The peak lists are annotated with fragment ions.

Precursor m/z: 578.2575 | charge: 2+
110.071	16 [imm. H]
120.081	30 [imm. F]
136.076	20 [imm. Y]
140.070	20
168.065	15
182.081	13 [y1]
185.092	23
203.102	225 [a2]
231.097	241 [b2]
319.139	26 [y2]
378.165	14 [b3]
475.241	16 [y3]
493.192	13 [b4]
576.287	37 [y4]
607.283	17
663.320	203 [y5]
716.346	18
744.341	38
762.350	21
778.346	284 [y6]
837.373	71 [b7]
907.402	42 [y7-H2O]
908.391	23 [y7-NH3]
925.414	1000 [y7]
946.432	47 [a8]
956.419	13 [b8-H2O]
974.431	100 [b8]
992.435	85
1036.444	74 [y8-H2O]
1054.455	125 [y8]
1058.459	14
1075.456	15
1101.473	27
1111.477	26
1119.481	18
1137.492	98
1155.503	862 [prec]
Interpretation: TEFDSTRHY - firm
PTMs: none | Elemental formula: C50H70N14O18 | Share of listed intensity explained: 89% | Bonds covered: 8 of 8 | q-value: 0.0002 | Organism: Homo sapiens | Measured neutral mass: 1154.500 Da | Order taken from the database: none

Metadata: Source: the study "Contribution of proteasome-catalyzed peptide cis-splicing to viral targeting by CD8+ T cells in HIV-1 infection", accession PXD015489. Sample from Homo sapiens. Recorded for this sample: strain: C8166; material: T cell line cells; treatment: HIV-1 IIIB infection; extract: HLA class I-bound peptides (W6/32 immunoprecipitation). Digestion protocol: none (no protease). The instrument was Orbitrap Fusion Lumos.